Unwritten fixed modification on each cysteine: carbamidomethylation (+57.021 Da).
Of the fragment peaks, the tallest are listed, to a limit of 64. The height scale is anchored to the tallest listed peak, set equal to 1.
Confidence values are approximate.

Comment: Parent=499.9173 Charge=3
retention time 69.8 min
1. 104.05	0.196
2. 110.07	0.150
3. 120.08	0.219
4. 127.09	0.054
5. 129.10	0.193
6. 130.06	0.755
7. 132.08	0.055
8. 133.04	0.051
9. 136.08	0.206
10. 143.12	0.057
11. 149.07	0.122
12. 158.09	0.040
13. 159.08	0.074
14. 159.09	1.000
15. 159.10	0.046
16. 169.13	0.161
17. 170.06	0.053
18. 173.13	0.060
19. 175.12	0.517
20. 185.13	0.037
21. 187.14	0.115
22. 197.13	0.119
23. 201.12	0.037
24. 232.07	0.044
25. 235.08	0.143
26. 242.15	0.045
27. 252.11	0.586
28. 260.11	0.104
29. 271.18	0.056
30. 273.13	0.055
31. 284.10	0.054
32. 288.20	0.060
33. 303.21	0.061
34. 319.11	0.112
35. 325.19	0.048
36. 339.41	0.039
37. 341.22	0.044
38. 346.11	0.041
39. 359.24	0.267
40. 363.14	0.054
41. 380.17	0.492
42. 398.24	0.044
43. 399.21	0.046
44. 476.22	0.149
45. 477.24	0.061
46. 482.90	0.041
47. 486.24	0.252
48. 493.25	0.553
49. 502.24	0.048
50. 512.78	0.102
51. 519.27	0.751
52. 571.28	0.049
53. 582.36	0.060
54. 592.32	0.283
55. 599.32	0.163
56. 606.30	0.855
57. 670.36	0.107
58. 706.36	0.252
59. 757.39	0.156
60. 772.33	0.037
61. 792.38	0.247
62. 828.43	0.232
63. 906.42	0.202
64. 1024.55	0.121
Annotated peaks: 110.07 Imm-H, 133.04 Imm-C(cam), 158.09 y1-NH3, 159.09 Imm-W, 175.12 y1, 185.13 internal-AL, 232.07 internal-CA, 235.08 b2-NH3, 242.15 internal-QL, 252.11 b2, 271.18 y2-NH3, 288.20 y2, 319.11 internal-SCA, 341.22 internal-QLV, 359.24 y3, 363.14 b3-NH3, 380.17 b3, 476.22 b4-NH3, 493.25 b4, 502.24 y4-NH3, 519.27 y4, 592.32 b5, 606.30 y5, 706.36 b6, 792.38 y6, 906.42 y7
Best hit: NHQLVNWSCALR
Reliability: 0.99
Modifications: only the fixed ones; Elemental formula: C64H100N22O18S; Explained intensity: 62%; Cleavages seen: 10 of 11; Protein match: Valine--tRNA ligase, mitochondrial (VARS2, Q5ST30); Protein positions: 273-284; Organism: Homo sapiens; Precursor neutral mass: 1496.730 Da; Residues the ladder does not order: N1-H2

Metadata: Sample origin: Homo sapiens. Recorded for this sample: material: cultured cells; fraction: HILIC fraction 11. Protein cleavage by trypsin. The experiment used HCD for fragmentation.